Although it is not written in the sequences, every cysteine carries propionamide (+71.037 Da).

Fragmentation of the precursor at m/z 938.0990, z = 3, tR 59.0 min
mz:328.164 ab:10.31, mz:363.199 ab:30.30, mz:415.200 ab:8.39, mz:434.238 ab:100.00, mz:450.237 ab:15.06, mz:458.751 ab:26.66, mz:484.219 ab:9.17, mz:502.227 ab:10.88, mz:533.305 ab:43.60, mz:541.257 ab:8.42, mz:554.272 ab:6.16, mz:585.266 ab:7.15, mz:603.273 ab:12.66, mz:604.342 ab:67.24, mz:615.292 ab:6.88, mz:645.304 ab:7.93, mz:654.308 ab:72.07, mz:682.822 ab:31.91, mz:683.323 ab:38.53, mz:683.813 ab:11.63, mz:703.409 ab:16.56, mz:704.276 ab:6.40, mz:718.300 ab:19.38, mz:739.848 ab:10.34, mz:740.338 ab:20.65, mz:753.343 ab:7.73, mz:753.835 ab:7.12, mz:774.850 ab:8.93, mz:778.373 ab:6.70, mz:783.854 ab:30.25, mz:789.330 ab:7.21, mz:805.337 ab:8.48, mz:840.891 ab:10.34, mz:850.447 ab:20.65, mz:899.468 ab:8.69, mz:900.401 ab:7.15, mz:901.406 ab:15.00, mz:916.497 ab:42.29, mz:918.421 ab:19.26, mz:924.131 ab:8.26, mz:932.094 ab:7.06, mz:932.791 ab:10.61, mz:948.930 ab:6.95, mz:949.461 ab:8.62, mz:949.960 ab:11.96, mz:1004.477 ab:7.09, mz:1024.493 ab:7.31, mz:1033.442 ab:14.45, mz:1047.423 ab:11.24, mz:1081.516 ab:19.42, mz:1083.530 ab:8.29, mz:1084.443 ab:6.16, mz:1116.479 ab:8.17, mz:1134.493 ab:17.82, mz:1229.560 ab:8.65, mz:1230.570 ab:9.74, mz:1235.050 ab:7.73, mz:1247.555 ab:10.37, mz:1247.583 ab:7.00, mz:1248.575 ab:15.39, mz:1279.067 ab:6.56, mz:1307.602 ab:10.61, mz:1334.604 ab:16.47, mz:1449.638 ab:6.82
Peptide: GAGAASSTDSLDTLSNGPEGCM(+15.99)VAVATSR
Match confidence: 0.99
PTMs: oxidation on M22
Calculated monoisotopic mass: 2811.2651 Da
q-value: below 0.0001
Protein: Neurofilament heavy polypeptide (NEFH, P12036)
Protein positions: 67-95
Taxon: Homo sapiens
Order not shown by the fragments: G1-A5, P18-E19, T27-R29
Matched peaks: {"328.164": "b5", "363.199": "y3", "415.200": "b6", "434.238": "y4", "484.219": "b7-H2O", "502.227": "b7", "533.305": "y5", "541.257": "y10++", "585.266": "b8-H2O", "603.273": "b8", "604.342": "y6", "645.304": "y12-H2O++", "654.308": "y12++", "682.822": "y13++", "683.323": "y13++ M+1", "703.409": "y7", "704.276": "int PEGCM(+15.99)V", "718.300": "b9", "739.848": "y14++", "774.850": "y15-NH3++", "805.337": "b10", "850.447": "y8", "900.401": "b11-H2O", "918.421": "b11", "932.094": "precursor-H2O+++", "1004.477": "y19++", "1024.493": "y9", "1033.442": "b12", "1081.516": "y10", "1116.479": "b13-H2O", "1134.493": "b13", "1229.560": "b14-H2O", "1230.570": "b14-H2O M+1", "1247.583": "b14", "1307.602": "y12", "1334.604": "b15"}

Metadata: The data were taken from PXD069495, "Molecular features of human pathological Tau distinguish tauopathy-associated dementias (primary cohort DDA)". The sample originates from Homo sapiens. Conditions of this sample: material: cerebral cortex; clinical group: Alzheimer disease; extract: sarkosyl-insoluble fraction. Enzyme used for proteolysis: trypsin. Instrument | timsTOF Pro.